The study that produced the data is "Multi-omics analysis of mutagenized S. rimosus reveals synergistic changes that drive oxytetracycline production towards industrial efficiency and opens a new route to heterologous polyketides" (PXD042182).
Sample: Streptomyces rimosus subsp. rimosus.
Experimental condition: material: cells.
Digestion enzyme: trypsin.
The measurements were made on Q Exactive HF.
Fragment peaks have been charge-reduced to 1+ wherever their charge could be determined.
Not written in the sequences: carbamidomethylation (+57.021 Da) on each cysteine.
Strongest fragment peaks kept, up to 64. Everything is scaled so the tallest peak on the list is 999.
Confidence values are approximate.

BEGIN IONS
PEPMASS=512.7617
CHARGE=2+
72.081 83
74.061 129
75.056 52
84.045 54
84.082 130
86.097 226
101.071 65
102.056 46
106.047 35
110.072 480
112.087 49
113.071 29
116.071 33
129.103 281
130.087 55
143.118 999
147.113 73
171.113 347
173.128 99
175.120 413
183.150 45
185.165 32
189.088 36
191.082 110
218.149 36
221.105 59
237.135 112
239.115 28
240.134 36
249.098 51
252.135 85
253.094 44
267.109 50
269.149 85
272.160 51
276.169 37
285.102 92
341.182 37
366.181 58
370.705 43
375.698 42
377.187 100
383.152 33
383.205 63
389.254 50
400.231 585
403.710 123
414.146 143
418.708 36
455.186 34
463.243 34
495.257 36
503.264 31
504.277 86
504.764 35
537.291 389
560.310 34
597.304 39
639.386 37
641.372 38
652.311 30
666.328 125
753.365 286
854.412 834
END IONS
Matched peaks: 175.120 -> y1; 400.231 -> y3; 537.291 -> y4; 269.149 -> y4^2; 666.328 -> y5; 753.365 -> y6; 377.187 -> y6^2; 854.412 -> y7; 171.113 -> b2; 272.160 -> b3; 383.205 -> y3-NH3; 418.708 -> y7-H2O^2; 341.182 -> b4-H2O; 143.118 -> a2; 189.088 -> internal TS; 239.115 -> internal EH-CO; 249.098 -> internal EH-H2O; 267.109 -> internal EH; 74.061 -> imm. T; 84.045 -> imm. E-H2O; 86.097 -> imm. L/I; 101.071 -> imm. Q; 102.056 -> imm. E; 110.072 -> imm. H; 112.087 -> imm. R-NH3
Candidate sequences:
1) GITSEHPQR (0.99)
Elemental formula: C42H69N15O15
Monoisotopic mass: 1023.5098 Da
Share of listed intensity explained: 69%
Cleavages seen: 6 of 8
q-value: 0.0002
Protein match: Serine/threonine-protein kinase PrkC (prkC2, A0ABY3Z262)
Residues: 218-226
Precursor neutral mass: 1023.509 Da
Order not shown by the fragments: G1-I2, P7-Q8